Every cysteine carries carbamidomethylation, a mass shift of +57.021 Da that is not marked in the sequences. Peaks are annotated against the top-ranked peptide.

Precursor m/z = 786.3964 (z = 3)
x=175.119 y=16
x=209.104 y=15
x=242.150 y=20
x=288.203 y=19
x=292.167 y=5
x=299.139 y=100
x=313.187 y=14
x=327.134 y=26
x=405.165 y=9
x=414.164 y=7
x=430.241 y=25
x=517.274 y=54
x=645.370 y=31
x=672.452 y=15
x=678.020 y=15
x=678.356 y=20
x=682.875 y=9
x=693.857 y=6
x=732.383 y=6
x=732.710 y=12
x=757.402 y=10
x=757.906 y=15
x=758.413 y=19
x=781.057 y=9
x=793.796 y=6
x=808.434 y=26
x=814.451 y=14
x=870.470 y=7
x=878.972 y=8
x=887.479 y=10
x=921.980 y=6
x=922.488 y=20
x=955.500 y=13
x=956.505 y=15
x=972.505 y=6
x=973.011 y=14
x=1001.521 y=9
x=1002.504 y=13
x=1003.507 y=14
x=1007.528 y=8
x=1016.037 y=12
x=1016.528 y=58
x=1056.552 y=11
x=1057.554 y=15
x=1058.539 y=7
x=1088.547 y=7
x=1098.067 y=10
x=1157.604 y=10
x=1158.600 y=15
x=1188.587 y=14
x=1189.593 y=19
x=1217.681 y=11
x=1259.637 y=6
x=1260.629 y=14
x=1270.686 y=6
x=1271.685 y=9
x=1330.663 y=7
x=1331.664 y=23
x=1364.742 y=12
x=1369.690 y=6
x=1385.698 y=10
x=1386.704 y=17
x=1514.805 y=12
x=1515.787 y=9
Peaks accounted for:
175.119,y1
299.139,a2
313.187,int(KSP)
327.134,b2
405.165,int(STSE)
414.164,b3
430.241,y4
517.274,y5
645.370,y6
757.402,y13 2+
757.906,y13 2+ 13C
758.413,y13 2+ 13C2
808.434,y7
921.980,y16 2+
955.500,y8
956.505,y8 13C
972.505,y17 2+
1007.528,y18-NH3 2+
1016.037,y18 2+
1056.552,y9
1088.547,y19-H2O 2+
1157.604,y10
1270.686,y11
1385.698,y12
Proposed peptide: YYSTSEIKDLTTFYKSPTGR
Match confidence: 99%
Mods: none
Molecular formula: C107H161N25O35
Theoretical neutral mass: 2356.1587 Da
Precursor error: +3.7 ppm
Share of listed intensity explained: 46%
Backbone bonds with an ion: 14 of 19
Measured neutral mass: 2356.167 Da
Residues the ladder does not order: S5-I7, P17-G19

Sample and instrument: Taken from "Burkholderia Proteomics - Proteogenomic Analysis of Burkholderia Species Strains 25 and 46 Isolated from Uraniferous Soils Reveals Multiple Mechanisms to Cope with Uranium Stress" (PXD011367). The specimen is from Burkholderia sp. H5.7(2011). The sample: strain: SRS-46; genome: SAMN08567954; material: cells; treatment: untreated (no uranium); dose: 0 µM uranium; time: 1 day; medium: 4 M medium with 0.04% yeast extract. Digestion was done with trypsin. MS/MS acquired on Q Exactive.